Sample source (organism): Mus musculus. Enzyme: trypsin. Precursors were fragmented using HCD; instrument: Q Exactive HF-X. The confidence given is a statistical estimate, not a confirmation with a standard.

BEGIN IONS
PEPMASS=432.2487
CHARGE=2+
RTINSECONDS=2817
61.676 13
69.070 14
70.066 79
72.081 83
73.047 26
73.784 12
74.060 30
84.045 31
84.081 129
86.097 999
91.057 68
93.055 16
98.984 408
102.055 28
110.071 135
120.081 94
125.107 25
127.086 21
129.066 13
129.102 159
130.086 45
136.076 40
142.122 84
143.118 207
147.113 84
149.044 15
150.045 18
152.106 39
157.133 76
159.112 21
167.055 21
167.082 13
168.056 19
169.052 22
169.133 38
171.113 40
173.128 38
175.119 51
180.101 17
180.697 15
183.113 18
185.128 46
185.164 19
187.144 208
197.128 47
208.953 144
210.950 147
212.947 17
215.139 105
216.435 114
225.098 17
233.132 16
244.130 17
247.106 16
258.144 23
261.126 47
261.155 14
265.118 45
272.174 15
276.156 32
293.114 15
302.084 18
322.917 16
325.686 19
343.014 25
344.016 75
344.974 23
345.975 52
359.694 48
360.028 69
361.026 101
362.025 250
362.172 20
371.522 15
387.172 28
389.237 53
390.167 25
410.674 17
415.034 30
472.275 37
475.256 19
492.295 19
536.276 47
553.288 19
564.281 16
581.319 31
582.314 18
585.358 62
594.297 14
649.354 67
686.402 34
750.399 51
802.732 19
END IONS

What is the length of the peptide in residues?
Peptide length = 7 residues.

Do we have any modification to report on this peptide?
Yes. To report: oxidation on M4.

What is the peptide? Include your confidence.
LTIM[Oxidation]LEK 0.99

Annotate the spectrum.
ion	m/z
T immonium	74.060
E-H2O immonium	84.045
K-NH3 immonium	84.081
L/I immonium	86.097
E immonium	102.055
y1-H2O	129.102
y1-NH3	130.086
y1	147.113
a2	187.144
b2-H2O	197.128
b2	215.139
y2-H2O	258.144
y2	276.156
internal TIM[Oxidation]	362.172
y3	389.237
internal M[Oxidation]LE	390.167
y4-CH4SO	472.275
b4	475.256
y4	536.276
y5-CH4SO	585.358
y5	649.354
y6-CH4SO	686.402
y6	750.399

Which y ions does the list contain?
y1, y2, y3, y4, y5 and y6.